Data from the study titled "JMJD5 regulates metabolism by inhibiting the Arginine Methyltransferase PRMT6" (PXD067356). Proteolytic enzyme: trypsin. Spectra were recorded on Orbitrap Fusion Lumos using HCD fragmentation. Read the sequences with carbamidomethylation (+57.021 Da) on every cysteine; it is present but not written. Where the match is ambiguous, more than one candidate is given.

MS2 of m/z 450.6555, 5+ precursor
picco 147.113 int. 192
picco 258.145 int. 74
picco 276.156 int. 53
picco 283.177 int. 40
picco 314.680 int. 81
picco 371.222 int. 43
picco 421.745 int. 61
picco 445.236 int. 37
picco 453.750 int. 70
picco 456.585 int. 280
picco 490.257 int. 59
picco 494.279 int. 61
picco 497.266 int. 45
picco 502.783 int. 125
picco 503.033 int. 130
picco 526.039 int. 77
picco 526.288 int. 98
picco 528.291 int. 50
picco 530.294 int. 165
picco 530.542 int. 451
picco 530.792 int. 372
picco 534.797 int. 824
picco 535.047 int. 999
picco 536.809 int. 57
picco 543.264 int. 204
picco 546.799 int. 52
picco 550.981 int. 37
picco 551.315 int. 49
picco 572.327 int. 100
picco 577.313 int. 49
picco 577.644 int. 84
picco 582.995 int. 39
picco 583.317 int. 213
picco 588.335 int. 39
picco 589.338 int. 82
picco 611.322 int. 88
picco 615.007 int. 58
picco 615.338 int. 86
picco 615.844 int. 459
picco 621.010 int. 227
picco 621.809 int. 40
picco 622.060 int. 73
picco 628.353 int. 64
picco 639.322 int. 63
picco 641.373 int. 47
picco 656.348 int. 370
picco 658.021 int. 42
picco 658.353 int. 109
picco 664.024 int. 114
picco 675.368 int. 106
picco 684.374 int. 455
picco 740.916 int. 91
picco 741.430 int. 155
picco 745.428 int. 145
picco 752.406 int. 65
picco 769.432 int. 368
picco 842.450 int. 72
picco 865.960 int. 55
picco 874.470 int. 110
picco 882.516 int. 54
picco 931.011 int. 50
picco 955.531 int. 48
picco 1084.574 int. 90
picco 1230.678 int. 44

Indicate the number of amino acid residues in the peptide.
20 residues.

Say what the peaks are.
y1 = 147.113; y2 = 276.156; y9 2+ = 536.809; y10 2+ = 572.327; y11 = 1230.678; y11 2+ = 615.844; y12 2+ = 684.374; y12 3+ = 456.585; y13 2+ = 740.916; y13 3+ = 494.279; y15 3+ = 550.981; b6 = 656.348; b7 = 769.432; b8 = 882.516; b16 3+ = 582.995; b17 2+ = 931.011; b17 3+ = 621.010; y2-H2O = 258.145; y7-NH3 2+ = 421.745; y9-NH3 2+ = 528.291; y12-H2O 2+ = 675.368; y16-NH3 2+ = 874.470; b6-NH3 = 639.322; b7-NH3 = 752.406; a6 = 628.353; y15 3+ M+1 = 551.315

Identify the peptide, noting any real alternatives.
IQRSNGLIHSANVRTVNLEK [very high, 99%]

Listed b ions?
b6, b7, b8, b16 and b17.